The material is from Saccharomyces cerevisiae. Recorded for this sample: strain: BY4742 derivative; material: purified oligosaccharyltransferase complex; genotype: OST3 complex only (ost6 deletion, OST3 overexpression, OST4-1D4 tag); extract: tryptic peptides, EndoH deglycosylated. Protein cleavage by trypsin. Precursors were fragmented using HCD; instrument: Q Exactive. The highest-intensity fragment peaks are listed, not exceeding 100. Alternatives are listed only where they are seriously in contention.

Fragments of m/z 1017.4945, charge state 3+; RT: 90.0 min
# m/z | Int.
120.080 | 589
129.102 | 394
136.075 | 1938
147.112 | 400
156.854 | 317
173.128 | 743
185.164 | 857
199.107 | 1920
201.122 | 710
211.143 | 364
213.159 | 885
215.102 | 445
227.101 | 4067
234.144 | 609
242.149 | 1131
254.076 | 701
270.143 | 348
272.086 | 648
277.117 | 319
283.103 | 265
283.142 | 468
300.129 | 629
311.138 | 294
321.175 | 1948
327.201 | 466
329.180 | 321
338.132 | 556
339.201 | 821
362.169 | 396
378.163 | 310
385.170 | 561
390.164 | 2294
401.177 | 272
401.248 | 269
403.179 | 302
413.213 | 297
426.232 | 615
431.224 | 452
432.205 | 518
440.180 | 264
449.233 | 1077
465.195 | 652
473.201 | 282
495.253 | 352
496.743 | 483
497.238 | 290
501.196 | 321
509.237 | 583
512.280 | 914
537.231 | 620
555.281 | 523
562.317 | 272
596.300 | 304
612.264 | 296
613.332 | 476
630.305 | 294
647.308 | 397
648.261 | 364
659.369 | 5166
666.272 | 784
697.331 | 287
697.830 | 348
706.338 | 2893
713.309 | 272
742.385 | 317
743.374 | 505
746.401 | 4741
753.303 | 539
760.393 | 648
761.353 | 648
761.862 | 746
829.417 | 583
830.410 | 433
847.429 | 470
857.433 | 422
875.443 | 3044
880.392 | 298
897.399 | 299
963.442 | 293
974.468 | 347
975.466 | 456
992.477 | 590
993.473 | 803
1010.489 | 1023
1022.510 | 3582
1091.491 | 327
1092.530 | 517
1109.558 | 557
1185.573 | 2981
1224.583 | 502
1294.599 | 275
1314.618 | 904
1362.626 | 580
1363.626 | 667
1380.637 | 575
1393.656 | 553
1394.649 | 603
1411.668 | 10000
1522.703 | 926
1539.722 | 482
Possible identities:
  IVNGQTFSYVDSSLQPEYFESPLQSSK (confidence 99%)
Monoisotopic mass: 3049.4557 Da
Precursor error: +2.0 ppm
Matched intensity: 85%
Backbone bonds with an ion: 22 of 26
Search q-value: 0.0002
Organism: Saccharomyces cerevisiae
Neutral mass: 3049.462 Da
Explained peaks: y12 (1411.668), y6 (659.369), y7 (746.401), internal PE (227.101), y9 (1022.510), y8 (875.443), y10 (1185.573), y12^2 (706.338), internal PEY (390.164), y3 (321.175), immonium Y (136.075), internal PE-CO (199.107), internal LQ (242.149), y4 (449.233), b9 (1010.489), y13-NH3 (1522.703), b5 (512.280), y11 (1314.618), b2 (213.159), a2 (185.164), internal LQP (339.201), internal PEYFE (666.272), internal SL-CO (173.128), internal SL (201.122), internal SYVD (465.195), b7 (760.393), internal NGQ (300.129), internal PEYF (537.231), internal SLQP (426.232), y2 (234.144), y12-NH3 (1394.649), b9-H2O (992.477), immonium F (120.080), b8-H2O (829.417), y24^2 (1362.626), b13-H2O (1380.637), b10 (1109.558), y12-H2O (1393.656), internal PEYFES (753.303), y4-NH3 (432.205), b10-NH3 (1092.530), b7-NH3 (743.374), b11 (1224.583), y13 (1539.722), b6 (613.332), b8 (847.429), internal YF-CO (283.142), b3 (327.201), y4-H2O (431.224), internal VD (215.102), y8-H2O (857.433), y1 (147.112), y1-H2O (129.102), internal PL (211.143), b5-NH3 (495.253), y12-NH3^2 (697.830), internal SLQ (329.180), internal FE (277.117), b7-H2O (742.385), internal YVD (378.163), b6-NH3 (596.300), internal DSSL (403.179), internal YF (311.138), internal FSYV (497.238), y12-H2O^2 (697.331), b12-NH3 (1294.599), y5 (562.317), internal NGQT (401.177), internal EYF (440.180)